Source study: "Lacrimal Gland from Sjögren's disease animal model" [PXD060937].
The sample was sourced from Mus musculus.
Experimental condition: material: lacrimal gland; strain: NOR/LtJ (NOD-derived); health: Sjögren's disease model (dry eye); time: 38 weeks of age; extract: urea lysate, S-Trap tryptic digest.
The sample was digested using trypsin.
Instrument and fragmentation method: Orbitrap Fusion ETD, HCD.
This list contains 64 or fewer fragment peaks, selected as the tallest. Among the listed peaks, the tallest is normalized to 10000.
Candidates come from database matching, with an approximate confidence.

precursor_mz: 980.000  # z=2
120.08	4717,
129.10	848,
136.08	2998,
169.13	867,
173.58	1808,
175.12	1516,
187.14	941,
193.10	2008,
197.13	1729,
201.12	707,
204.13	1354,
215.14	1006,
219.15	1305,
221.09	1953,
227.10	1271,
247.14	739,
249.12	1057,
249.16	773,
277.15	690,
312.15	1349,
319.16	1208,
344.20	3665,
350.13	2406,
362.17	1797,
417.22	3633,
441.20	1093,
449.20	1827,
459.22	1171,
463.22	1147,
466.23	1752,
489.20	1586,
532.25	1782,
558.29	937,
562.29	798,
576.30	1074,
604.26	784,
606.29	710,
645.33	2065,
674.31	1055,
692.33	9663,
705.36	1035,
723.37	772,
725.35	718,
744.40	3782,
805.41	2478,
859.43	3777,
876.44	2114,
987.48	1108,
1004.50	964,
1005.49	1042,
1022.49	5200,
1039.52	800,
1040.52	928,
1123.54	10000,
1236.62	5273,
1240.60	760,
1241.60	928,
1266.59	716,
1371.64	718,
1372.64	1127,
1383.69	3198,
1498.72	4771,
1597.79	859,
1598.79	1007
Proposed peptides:
  LTFVDFLTYDVLDQNR	99%
Modifications: none; Formula: C90H135N21O28; Calculated mass: 1957.9785 Da; Share of listed intensity explained: 58%; Backbone bonds with an ion: 13 of 15; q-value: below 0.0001; From protein: Glutathione S-transferase Mu 5 (Gstm5, P48774); Taxon: Mus musculus
Fragment ions: 120.08 -> immonium F, 136.08 -> immonium Y, 175.12 -> y1, 187.14 -> a2, 197.13 -> b2-H2O, 215.14 -> b2, 219.15 -> internal FV-CO, 247.14 -> internal FV, 249.12 -> internal TF, 344.20 -> b3-H2O, 362.17 -> internal FVD, 417.22 -> y3, 463.22 -> internal TFVD, 532.25 -> y4, 558.29 -> b5-H2O, 576.30 -> b5, 645.33 -> y5, 705.36 -> b6-H2O, 723.37 -> b6, 744.40 -> y6, 859.43 -> y7, 1022.49 -> y8, 1123.54 -> y9, 1236.62 -> y10, 1383.69 -> y11, 1498.72 -> y12, 1597.79 -> y13, 1598.79 -> y13+i